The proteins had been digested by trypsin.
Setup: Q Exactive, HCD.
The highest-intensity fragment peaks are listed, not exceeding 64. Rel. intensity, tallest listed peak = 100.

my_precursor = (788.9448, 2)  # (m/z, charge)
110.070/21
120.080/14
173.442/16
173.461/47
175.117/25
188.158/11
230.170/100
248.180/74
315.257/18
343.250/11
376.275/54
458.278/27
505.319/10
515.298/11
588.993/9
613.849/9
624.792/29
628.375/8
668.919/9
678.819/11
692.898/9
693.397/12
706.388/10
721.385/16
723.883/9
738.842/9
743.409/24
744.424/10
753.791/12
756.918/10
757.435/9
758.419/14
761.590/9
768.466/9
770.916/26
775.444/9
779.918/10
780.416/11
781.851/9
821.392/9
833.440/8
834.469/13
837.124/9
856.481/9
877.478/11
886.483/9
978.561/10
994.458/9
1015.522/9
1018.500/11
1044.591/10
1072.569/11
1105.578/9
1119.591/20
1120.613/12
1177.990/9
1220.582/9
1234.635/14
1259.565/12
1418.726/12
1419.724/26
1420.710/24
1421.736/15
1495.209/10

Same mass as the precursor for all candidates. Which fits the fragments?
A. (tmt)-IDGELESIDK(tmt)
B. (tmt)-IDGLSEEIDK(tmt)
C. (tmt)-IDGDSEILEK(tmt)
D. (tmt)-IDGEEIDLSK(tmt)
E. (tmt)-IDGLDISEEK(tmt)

The answer is E. Matched fragment ions of the b and y series: 8 for A, 7 for B, 8 for C, 7 for D and 13 for E.

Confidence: confident, 99%
Annotation: tag ion (230.170) | a1+ (315.257) | b1+ (343.250) | y1+ (376.275) | b2+ (458.278) | y2+ (505.319) | b3+ (515.298) | b4+ (628.375) | y4+ (721.385) | b5+ (743.409) | precursor-H2O++ (779.918) | precursor-NH3++ (780.416) | y5+ (834.469) | b6+ (856.481) | y7-H2O+ (1044.591) | b8+ (1072.569) | y8+ (1119.591) | y9+ (1234.635)